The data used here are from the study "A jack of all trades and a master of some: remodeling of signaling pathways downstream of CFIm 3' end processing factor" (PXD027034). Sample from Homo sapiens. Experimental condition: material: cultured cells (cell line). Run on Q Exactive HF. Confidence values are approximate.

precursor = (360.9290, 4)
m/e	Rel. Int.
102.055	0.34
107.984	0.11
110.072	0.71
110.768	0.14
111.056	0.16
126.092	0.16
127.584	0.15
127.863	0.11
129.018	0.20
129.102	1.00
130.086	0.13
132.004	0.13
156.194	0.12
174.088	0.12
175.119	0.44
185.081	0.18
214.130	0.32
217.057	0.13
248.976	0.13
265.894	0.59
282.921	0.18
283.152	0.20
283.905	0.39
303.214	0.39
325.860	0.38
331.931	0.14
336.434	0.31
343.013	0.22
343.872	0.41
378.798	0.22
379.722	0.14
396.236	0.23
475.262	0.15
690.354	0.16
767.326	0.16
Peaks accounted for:
mz,ion
175.119,y1 +R
303.214,y2 +K
475.262,y4 +GD
690.354,y6 +SQ
265.894,y9^4 +LEK
214.130,b2 +RG
283.152,b3-H3PO4
396.236,b4-H3PO4
336.434,precursor-H3PO4^4
102.055,Imm-E
Possible sequences:
1. RGS[Phospho]LEKSQGDKR 0.95
Modifications: phosphorylation on S3 | Formula: C54H98N21O23P | Monoisotopic mass: 1439.6882 Da | Mass error: -0.9 ppm | Bond coverage: 6 of 11 | Observed mass: 1439.687 Da | Residues the ladder does not order: R1-G2, L4-K6, S7-Q8, G9-D10